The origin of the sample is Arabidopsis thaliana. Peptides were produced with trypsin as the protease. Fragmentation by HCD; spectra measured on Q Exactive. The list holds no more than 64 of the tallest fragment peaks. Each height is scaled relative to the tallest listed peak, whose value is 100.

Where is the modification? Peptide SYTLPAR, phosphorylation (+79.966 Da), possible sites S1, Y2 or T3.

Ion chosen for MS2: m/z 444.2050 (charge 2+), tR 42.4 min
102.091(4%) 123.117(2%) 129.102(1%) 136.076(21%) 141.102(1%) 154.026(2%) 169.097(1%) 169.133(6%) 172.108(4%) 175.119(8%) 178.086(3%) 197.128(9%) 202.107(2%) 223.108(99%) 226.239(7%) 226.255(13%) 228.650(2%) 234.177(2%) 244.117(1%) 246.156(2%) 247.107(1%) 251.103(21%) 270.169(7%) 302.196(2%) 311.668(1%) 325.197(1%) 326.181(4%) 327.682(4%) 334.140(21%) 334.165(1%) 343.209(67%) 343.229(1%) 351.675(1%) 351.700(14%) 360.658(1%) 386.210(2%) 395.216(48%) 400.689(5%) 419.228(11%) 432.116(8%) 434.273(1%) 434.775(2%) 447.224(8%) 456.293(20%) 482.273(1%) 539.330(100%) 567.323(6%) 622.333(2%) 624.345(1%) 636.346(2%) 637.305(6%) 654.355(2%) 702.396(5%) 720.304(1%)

The signal assigned to b(2)+ at 251.103 and y(5)+ at 637.305 is compatible with T3 and not with Y2. Putting the modification on T3 matches b(2)+ at 251.103, y(6)++ at 400.689 and y(5)+ at 637.305; putting it on S1 does not. The modification lies on T3, hence SYT(+79.97)LPAR.

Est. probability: 99%
Explained peaks: 136.076 is imm. Y, 141.102 is internal PA-CO, 169.097 is internal PA, 175.119 is y(1)+, 223.108 is a(2)+, 228.650 is y(4)++, 246.156 is y(2)+, 251.103 is b(2)+, 270.169 is y(5)-H3PO4++, 325.197 is y(3)-H2O+, 326.181 is y(3)-NH3+, 334.140 is b(3)-H3PO4+, 343.209 is y(3)+, 351.700 is y(6)-H3PO4++, 395.216 is precursor-H3PO4++, 400.689 is y(6)++, 432.116 is b(3)+, 447.224 is b(4)-H3PO4+, 456.293 is y(4)+, 539.330 is y(5)-H3PO4+, 637.305 is y(5)+, 702.396 is y(6)-H3PO4+